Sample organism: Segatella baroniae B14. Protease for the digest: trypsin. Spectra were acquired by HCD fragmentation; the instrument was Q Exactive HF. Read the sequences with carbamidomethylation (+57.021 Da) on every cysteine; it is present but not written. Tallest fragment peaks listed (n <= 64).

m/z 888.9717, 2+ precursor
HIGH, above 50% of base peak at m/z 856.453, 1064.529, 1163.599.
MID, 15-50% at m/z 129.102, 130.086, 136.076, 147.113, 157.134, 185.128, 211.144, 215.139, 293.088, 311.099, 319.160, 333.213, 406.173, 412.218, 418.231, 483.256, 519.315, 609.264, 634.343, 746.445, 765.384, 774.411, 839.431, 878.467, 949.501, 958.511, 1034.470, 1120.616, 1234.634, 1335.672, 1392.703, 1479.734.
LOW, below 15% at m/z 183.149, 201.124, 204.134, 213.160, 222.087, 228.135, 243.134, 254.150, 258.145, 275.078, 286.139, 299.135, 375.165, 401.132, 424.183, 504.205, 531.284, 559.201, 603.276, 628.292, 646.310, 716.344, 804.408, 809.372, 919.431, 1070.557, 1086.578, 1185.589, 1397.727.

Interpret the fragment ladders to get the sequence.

Since the precursor at m/z 888.9717 has charge 2+, its neutral mass is 1775.929 Da.

Reading from the C-terminal end, the y series starts at water plus a proton (19.018):
y1 147.113: +128.095 = K
y3 333.213: +186.100 = possibly S + V (order not shown)
y5 519.315: +186.102 = possibly S + V (order not shown)
y6 634.343: +115.028 = D
y7 765.384: +131.041 = M
y8 878.467: +113.083 = L/I
y9 949.501: +71.034 = A
y10 1064.529: +115.028 = D
y11 1163.599: +99.070 = V
y12 1234.634: +71.035 = A
y13 1335.672: +101.038 = T
y14 1392.703: +57.031 = G
y15 1479.734: +87.031 = S
The gap from the last y ion to the whole peptide (MH+) is 297.20, which corresponds to an unread stretch

From these steps alone: <gap 297.20>SGTAVDALMD<gap 186.102><gap 186.100>K. Mass does not tell L from I, so L stands for either.

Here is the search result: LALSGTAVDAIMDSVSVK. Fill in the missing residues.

Gap 297.20 -> LAL (297.205)
Gap 186.102 -> SV (186.100)
Gap 186.100 -> SV (186.100)
Its calculated mass is 1775.934 Da, and the precursor gives 1775.929.

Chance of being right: 0.99
Annotation: 129.102 -> y1-18; 130.086 -> y1-17; 147.113 -> y1; 157.134 -> a2; 185.128 -> b2; 201.124 -> internal-LS; 258.145 -> internal-LSG; 286.139 -> internal-AVD; 333.213 -> y3; 519.315 -> y5; 634.343 -> y6; 765.384 -> y7; 878.467 -> y8; 949.501 -> y9; 1064.529 -> y10; 1163.599 -> y11; 1234.634 -> y12; 1335.672 -> y13; 1392.703 -> y14; 1479.734 -> y15